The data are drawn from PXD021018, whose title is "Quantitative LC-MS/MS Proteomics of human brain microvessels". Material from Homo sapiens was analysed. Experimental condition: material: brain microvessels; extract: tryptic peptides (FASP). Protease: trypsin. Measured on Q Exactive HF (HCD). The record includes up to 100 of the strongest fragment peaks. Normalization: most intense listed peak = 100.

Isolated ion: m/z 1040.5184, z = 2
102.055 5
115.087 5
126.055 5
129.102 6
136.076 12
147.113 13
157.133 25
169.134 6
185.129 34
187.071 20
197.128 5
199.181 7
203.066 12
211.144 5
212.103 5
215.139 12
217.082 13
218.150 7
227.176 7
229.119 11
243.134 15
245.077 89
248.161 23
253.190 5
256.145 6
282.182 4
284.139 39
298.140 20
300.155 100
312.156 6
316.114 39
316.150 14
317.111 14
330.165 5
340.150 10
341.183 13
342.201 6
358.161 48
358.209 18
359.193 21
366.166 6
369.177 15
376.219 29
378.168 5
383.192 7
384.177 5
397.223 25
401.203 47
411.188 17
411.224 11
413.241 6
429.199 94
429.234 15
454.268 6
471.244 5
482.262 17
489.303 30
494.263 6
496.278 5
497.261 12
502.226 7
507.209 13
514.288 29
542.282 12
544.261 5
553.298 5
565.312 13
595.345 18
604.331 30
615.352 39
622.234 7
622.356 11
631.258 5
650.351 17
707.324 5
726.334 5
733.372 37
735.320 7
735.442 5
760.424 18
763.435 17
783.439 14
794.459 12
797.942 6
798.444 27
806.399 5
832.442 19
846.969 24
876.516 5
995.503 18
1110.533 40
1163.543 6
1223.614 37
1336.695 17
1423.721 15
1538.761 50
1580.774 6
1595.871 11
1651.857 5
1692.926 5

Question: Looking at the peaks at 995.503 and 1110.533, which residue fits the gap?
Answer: Here the gap is 115.030, a match for aspartate (D) with its residue mass of 115.027.

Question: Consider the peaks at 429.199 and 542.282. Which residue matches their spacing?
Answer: Between the peaks lies a gap of 113.083, matching leucine or isoleucine (L/I), for which the residue mass is 113.084.

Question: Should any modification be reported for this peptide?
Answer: Yes, deamidation on N6.

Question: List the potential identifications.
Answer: LADEIN[Deamidated]SIIDYVEDIQTK
Confidence: 0.99

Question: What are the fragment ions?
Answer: [(102.055, "immonium E"), (129.102, "y1-18"), (136.076, "immonium Y"), (147.113, "y1"), (157.133, "a2"), (185.129, "b2"), (187.071, "internal-AD"), (199.181, "internal-II-28"), (203.066, "internal-N[Deamidated]S"), (215.139, "internal-EI-28"), (217.082, "internal-DE-28"), (227.176, "internal-II"), (229.119, "internal-IN[Deamidated]"), (243.134, "internal-EI"), (245.077, "internal-DE"), (248.161, "y2"), (298.140, "internal-IN[Deamidated]S-18"), (300.155, "b3"), (316.114, "internal-ADE"), (316.150, "internal-IN[Deamidated]S"), (340.150, "internal-DEI-18"), (342.201, "internal-IID"), (358.161, "internal-DEI"), (358.209, "y3-18"), (359.193, "y3-17"), (376.219, "y3"), (378.168, "internal-DYV"), (401.203, "a4"), (411.188, "b4-18"), (429.199, "b4"), (429.234, "internal-IN[Deamidated]SI"), (489.303, "y4"), (507.209, "internal-DYVE"), (514.288, "a5"), (542.282, "b5"), (604.331, "y5"), (726.334, "b7-18"), (733.372, "y6"), (832.442, "y7"), (995.503, "y8"), (1110.533, "y9"), (1223.614, "y10"), (1336.695, "y11"), (1423.721, "y12"), (1538.761, "y13"), (1651.857, "y14")]

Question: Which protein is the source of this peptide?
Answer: Laminin subunit alpha-2 (LAMA2, P24043), residues 1845 to 1862.

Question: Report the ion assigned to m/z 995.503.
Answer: Peak at m/z 995.503, assigned y8: the last 8 residues (YVEDIQTK), charge 1+.

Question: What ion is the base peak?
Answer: The ion observed at m/z 300.155 is b3. It represents the first 3 residues (LAD), charge 1+.